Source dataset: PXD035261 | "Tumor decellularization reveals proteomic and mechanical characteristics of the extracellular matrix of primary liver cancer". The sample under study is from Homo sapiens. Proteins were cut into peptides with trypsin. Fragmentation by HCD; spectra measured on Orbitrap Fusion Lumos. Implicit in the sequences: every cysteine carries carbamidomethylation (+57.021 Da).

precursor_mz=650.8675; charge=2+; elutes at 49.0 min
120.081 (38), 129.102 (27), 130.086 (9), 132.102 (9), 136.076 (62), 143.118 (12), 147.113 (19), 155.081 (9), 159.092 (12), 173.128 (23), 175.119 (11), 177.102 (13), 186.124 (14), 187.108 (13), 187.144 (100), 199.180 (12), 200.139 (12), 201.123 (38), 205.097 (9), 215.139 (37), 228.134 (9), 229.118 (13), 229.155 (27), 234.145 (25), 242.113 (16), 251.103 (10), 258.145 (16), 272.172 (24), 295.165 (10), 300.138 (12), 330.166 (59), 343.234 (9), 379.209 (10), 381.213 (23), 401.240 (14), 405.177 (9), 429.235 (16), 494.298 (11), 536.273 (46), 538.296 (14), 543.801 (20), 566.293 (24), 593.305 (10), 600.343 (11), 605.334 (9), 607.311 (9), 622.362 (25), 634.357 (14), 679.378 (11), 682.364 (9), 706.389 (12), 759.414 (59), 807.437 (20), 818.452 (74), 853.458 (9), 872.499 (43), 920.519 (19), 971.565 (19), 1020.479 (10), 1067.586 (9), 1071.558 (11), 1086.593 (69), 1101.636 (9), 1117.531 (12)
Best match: TLDVLHQIFSK
Est. probability: 0.99
Other possibilities: nothing close
Modifications: none
Elemental formula: C60H97N15O17
Cleavages seen: 10 of 10
Measured neutral mass: 1299.720 Da
Interpreted peaks: 187.144 a2, 1086.593 y9, 330.166 b3, 759.414 y6, 872.499 y7, 201.123 internal-LD-CO, 120.081 F immonium, 215.139 b2, 129.102 y1-H2O, 234.145 y2, 381.213 y3, 807.437 b7, 543.801 y9²⁺, 920.519 b8, 147.113 y1, 971.565 y8, 429.235 b4, 401.240 a4, 229.118 internal-LD, 600.343 y10²⁺, 679.378 b6, 494.298 y4, 379.209 internal-LHQ, 605.334 y5-NH3, 1067.586 b9, 130.086 y1-NH3